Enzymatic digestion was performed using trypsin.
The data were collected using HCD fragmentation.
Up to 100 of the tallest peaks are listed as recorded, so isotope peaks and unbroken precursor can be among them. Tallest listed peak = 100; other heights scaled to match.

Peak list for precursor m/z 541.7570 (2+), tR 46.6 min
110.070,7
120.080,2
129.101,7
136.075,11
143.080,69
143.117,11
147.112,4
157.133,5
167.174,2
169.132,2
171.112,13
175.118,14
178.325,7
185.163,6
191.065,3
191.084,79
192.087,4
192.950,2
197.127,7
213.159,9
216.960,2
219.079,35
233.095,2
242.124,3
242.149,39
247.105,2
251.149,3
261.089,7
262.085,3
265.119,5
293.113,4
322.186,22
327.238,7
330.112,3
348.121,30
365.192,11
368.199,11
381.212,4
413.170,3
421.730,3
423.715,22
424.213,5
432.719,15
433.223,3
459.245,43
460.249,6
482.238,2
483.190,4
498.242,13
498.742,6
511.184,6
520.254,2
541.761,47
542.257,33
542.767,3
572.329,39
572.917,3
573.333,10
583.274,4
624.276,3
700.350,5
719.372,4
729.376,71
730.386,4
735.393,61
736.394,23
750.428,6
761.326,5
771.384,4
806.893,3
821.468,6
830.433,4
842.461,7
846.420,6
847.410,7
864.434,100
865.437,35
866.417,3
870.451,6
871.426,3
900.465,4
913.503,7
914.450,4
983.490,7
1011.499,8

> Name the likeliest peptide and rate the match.
SMEYLHFR
Estimated confidence: very high, 99%

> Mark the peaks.
immonium H = 110.070, immonium F = 120.080, immonium Y = 136.075, y1 = 175.118, a2 = 191.084, a2 iso1 = 192.087, b2 = 219.079, int. ME-28 = 233.095, int. LH = 251.149, int. ME = 261.089, int. EY-28 = 265.119, int. EY = 293.113, y2 = 322.186, b3-18 = 330.112, b3 = 348.121, y5^2 = 368.199, y6-18^2 = 423.715, y6-18^2 iso1 = 424.213, y6^2 = 432.719, y6^2 iso1 = 433.223, y3 = 459.245, y3 iso1 = 460.249, a4 = 483.190, y7^2 = 498.242, y7^2 iso1 = 498.742, b4 = 511.184, y4 = 572.329, y4 iso1 = 573.333, y5 = 735.393, y5 iso1 = 736.394, b6 = 761.326, y6-18 = 846.420, y6-17 = 847.410, y6 = 864.434, y6 iso1 = 865.437

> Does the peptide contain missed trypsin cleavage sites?
None.

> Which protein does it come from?
DNA-directed RNA polymerase subunit beta (RHTO0S_08e08746g, A0A061BAM6, Rhodotorula toruloides), residues 829 to 836; the same sequence is also encoded elsewhere (other genes: 2).

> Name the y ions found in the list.
y1, y2, y3, y4, y5, y6 and y7.